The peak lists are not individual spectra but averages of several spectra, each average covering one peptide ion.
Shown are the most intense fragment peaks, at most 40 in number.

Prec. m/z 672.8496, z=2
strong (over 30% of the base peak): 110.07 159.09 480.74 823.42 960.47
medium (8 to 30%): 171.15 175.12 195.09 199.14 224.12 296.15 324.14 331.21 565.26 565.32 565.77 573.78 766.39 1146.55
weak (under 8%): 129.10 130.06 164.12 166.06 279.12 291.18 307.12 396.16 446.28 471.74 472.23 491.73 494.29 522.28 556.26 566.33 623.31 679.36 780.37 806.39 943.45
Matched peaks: 110.07 (immonium H); 159.09 (immonium W); 171.15 (a(2)); 175.12 (y(1)); 195.09 (int(HG)); 199.14 (b(2)); 296.15 (int(WH-CO)); 324.14 (int(WH)); 331.21 (y(3)); 396.16 (int(HGSN)); 471.74 (y(9)-H2O^2); 472.23 (y(9)-NH3^2); 480.74 (y(9)^2); 494.29 (a(4)); 522.28 (b(4)); 565.32 (y(5)); 566.33 (y(5) M+1); 573.78 (y(10)^2); 623.31 (y(11)^2); 679.36 (y(6)); 766.39 (y(7)); 780.37 (b(7)); 806.39 (y(8)-NH3); 823.42 (y(8)); 943.45 (y(9)-NH3); 960.47 (y(9)); 1146.55 (y(10))
Proposed peptide: VVWHGSNPHGVR - very strong, 99%
Monoisotopic mass: 1343.6847 Da
Intensity explained: 87%
Protein match: Collagen alpha-1(XV) chain (Col15a1, O35206)
Residues: 1301-1312
Protein's organism: Mus musculus
Residues the ladder does not order: P8-H9, G10-V11

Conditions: Taxon: Mus musculus. Fragmentation was carried out by HCD.